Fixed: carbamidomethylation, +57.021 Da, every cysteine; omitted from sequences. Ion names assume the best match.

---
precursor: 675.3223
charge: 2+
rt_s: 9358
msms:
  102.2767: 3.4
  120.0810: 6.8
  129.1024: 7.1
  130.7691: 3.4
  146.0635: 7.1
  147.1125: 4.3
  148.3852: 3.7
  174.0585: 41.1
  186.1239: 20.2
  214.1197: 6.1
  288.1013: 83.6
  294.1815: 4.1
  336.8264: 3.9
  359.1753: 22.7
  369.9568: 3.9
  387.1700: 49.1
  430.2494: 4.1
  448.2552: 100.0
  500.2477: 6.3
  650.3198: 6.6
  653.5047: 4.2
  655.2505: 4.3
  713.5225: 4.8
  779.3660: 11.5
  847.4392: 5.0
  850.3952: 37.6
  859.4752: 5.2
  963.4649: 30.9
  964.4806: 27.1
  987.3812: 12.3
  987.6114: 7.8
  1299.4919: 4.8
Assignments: 147.11 y1, 294.18 y2, 448.26 y4, 650.32 y6, 850.40 y8, 174.06 b1, 288.10 b2, 387.17 b3, 129.10 y1-H2O, 146.06 a1, 359.18 a3, 186.12 int. NV-CO, 214.12 int. NV, 120.08 imm(F)
Peptide call: [+42.0106]-MNVLAESDPGFK 0.99
Modified residues: acetylation on the N-terminus; Calculated mass: 1348.6333 Da; Intensity explained: 73%; Protein: Protein NOXP20 (FAM114A1, Q8IWE2); Protein's organism: Homo sapiens; Neutral mass: 1348.630 Da; Residues whose order the peaks leave open: A5-E6, S7-D8, P9-G10

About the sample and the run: Sample organism: Homo sapiens. Conditions of this sample: method: Q Exactive, LC-MS/MS. MS/MS fragmentation: HCD.